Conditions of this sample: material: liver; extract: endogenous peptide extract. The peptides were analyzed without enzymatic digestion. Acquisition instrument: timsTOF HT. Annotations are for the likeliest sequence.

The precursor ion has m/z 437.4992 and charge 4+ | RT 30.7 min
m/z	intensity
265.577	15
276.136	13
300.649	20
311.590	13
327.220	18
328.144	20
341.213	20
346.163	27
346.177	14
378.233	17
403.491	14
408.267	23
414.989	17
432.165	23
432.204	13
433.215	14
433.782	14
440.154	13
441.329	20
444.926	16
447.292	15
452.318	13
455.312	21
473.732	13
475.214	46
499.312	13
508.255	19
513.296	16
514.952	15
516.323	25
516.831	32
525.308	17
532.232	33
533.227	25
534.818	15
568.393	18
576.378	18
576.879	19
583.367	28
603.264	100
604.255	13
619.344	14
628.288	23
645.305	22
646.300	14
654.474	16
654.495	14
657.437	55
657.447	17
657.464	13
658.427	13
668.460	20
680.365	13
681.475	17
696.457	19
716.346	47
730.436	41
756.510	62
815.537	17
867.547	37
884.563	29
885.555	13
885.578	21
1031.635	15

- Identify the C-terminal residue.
  Glycine, symbol G.

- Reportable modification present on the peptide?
  The answer is no.

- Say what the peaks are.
  * 657.437 = y6
* 756.510 = y7 +V
* 884.563 = y8 +Q
* 1031.635 = y9 +F
* 516.323 = y9^2
* 346.163 = b3 +AHH
* 603.264 = b5 +EQ
* 716.346 = b6 +L
* 867.547 = y8-NH3
* 455.312 = int VARK
* 508.255 = int HEQL

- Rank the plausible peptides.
  AHHEQLFQVARKLLG (0.99)

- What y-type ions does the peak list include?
  y6, y7, y8 and y9.

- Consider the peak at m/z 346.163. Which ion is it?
  The annotation at m/z 346.163 is b3, which stands for the first 3 residues (AHH), charge 1+.

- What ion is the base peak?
  Peak m/z 603.264 -> b5: the first 5 residues (AHHEQ), charge 1+.